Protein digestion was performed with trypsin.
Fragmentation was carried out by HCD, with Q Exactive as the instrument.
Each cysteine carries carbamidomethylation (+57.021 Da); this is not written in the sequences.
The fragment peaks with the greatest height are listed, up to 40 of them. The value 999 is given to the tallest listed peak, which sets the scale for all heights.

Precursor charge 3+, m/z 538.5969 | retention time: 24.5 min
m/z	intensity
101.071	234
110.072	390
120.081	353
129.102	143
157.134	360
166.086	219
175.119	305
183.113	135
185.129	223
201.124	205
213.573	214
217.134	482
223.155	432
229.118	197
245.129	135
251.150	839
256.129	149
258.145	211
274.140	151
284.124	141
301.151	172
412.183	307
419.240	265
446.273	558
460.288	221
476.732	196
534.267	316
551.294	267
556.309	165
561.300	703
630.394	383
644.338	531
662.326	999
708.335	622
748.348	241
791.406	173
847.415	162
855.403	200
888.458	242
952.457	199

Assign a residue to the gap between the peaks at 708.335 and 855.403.
That is a gap of 147.068, so it matches phenylalanine (F) (residue mass 147.068).

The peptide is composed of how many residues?
14 residues long.

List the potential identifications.
HLPADQPFM[Oxidation]N[Deamidated]GTLR [0.99]

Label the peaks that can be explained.
101.071 is imm(Q) | 110.072 is imm(H) | 120.081 is imm(F) | 175.119 is y_1 | 217.134 is PF-28 internal | 223.155 is a_2 | 245.129 is PF internal | 251.150 is b_2 | 284.124 is PAD internal | 412.183 is PADQ internal | 419.240 is b_4 | 446.273 is y_4 | 476.732 is y_8^2 | 534.267 is b_5 | 561.300 is y_5 | 644.338 is y_6-64 | 662.326 is b_6 | 708.335 is y_6 | 791.406 is y_7-64 | 855.403 is y_7 | 888.458 is y_8-64 | 952.457 is y_8

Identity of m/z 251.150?
Peak at m/z 251.150, assigned b_2: the first 2 residues (HL), charge 1+.

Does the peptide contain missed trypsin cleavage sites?
None.

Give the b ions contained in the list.
b2, b4, b5 and b6.

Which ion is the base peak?
m/z 662.326 is due to b_6, that is, the first 6 residues (HLPADQ), charge 1+.